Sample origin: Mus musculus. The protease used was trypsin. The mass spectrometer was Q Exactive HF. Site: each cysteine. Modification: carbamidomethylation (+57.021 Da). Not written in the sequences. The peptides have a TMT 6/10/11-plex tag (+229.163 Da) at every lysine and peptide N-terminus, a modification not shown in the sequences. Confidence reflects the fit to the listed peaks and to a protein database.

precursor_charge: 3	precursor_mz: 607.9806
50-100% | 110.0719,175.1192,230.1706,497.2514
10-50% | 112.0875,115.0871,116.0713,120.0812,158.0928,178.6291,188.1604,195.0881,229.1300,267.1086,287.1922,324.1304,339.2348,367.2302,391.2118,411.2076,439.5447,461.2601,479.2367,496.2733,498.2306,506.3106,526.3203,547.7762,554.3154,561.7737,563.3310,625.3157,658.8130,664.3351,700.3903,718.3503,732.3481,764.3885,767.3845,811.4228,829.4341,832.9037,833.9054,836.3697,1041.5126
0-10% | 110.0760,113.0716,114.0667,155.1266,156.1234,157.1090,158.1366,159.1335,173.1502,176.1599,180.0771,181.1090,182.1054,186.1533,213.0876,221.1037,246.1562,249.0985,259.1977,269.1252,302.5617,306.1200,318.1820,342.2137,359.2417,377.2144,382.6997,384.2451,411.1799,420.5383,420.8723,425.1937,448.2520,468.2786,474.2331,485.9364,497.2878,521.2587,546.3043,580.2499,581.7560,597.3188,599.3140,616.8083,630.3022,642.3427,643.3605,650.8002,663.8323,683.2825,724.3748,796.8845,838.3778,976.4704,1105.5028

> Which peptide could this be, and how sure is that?
HEERPDEHGFIAR - 99%

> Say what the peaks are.
110.0719 H immonium | 112.0875 R-17 immonium | 120.0812 F immonium | 157.1090 y(1)-18 | 158.0928 y(1)-17 | 175.1192 y(1) | 195.0881 int. HG | 213.0876 int. PD | 229.1300 y(2)-17 | 230.1706 cleaved tag | 246.1562 y(2) | 249.0985 int. EH-18 | 267.1086 int. EH | 306.1200 int. EHG-18 | 318.1820 int. GFI | 324.1304 int. EHG | 339.2348 a(1) | 342.2137 y(3)-17 | 359.2417 y(3) | 367.2302 b(1) | 382.6997 b(4)-17^2 | 391.2118 b(4)^2 | 468.2786 a(2) | 496.2733 b(2) | 497.2514 b(6)^2 | 498.2306 int. ERPD | 506.3106 y(4) | 521.2587 y(9)^2 | 546.3043 y(5)-17 | 561.7737 b(7)^2 | 563.3310 y(5) | 597.3188 a(3) | 599.3140 y(10)^2 | 625.3157 b(3) | 630.3022 b(8)^2 | 658.8130 b(9)^2 | 663.8323 y(11)^2 | 664.3351 y(11)^2 iso1 | 683.2825 int. PDEHGF | 700.3903 y(6) | 732.3481 b(10)^2 | 764.3885 b(4)-17 | 811.4228 y(7)-18 | 829.4341 y(7) | 976.4704 b(6)-17 | 1041.5126 y(9) | 1105.5028 b(7)-17

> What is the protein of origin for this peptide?
Heat shock protein beta-6 (Hspb6, Q5EBG6), residues 103 to 115.

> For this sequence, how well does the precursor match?
The calculated m/z comes out at 607.9780, for an error of +4.3 ppm.

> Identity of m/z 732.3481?
mz=732.3481; ion=b(10)^2; description=the first 10 residues (HEERPDEHGF), charge 2+